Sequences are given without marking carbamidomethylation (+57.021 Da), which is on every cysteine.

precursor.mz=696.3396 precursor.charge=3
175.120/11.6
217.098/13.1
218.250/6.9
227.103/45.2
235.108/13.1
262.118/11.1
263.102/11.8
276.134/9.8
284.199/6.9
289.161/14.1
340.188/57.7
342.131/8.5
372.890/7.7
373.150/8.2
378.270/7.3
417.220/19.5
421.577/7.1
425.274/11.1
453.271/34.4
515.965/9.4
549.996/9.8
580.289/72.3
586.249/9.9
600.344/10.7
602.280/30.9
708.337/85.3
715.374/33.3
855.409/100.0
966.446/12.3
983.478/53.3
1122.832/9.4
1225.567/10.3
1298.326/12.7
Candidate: FDPELLFNQQFQYQNR - high
Mods: none
Elemental formula: C96H135N25O28
Calculated monoisotopic mass: 2085.9908 Da
Mass error: +2.9 ppm
Backbone bonds with an ion: 10 of 15
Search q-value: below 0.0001
Source protein: Prostaglandin G/H synthase 2 (Ptgs2, Q05769)
Residues the ladder does not order: F1-D2, P3-L5, L6-F7, N8-Q9
Annotation: 175.120 is y1, 227.103 is int PE, 235.108 is a2, 262.118 is int FN, 263.102 is b2, 276.134 is int QF, 289.161 is y2, 340.188 is int PEL, 342.131 is int DPE, 417.220 is y3, 453.271 is int PELL, 580.289 is y4, 602.280 is b5, 708.337 is y5, 855.409 is y6, 966.446 is y7-NH3, 983.478 is y7, 1225.567 is y9

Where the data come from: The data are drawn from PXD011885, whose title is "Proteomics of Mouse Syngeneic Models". organism=Mus musculus. Sample details: strain: EMT6; tumor type: breast cancer; extract: membrane-enriched fraction. The peptides result from digestion with trypsin. Spectra were acquired by HCD fragmentation; the instrument was Q Exactive.